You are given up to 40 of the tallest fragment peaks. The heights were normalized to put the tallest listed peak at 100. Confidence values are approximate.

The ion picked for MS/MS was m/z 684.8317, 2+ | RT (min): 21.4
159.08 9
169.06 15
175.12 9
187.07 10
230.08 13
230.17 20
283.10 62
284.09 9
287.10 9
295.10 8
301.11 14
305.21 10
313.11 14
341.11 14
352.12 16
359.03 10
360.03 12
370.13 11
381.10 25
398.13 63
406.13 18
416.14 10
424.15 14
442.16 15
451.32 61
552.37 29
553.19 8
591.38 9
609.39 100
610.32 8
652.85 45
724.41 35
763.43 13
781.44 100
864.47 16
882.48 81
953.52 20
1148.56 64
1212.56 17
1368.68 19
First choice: EGNDATGDGTK[TMTpro] (prob. 0.99)
Modifications: a TMTpro tag on K11
Molecular formula: C48[13C]7H90N14[15N]2O24
Intensity explained: 67%
Cleavages seen: 9 of 10
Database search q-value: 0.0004
Protein match: Asparagine--tRNA ligase, cytoplasmic (Nars1, Q8BP47)
Residues: 23-33
Order taken from the database: E1-G2
Peak annotations:
159.08 9 a(2)
169.06 15 b(2)-H2O
175.12 9 ?
187.07 10 b(2)
230.08 13 internal ND
230.17 20 ?
283.10 62 b(3)-H2O
284.09 9 b(3)-NH3
287.10 9 internal GND
295.10 8 ?
301.11 14 b(3)
305.21 10 tag ion
313.11 14 ?
341.11 14 ?
352.12 16 ?
359.03 10 ?
360.03 12 ?
370.13 11 ?
381.10 25 ?
398.13 63 b(4)-H2O
406.13 18 ?
416.14 10 b(4)
424.15 14 ?
442.16 15 ?
451.32 61 y(1)
552.37 29 y(2)
553.19 8 ?
591.38 9 y(3)-H2O
609.39 100 y(3)
610.32 8 ?
652.85 45 ?
724.41 35 y(4)
763.43 13 y(5)-H2O
781.44 100 y(5)
864.47 16 y(6)-H2O
882.48 81 y(6)
953.52 20 y(7)
1148.56 64 ?
1212.56 17 ?
1368.68 19 ?

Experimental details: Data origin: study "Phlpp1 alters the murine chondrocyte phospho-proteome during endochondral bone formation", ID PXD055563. Sample organism: Mus musculus. Experimental condition: material: chondrocytes; extract: total protein (unenriched); fraction: 02. The digesting enzyme was trypsin. Instrument: Orbitrap Fusion Lumos.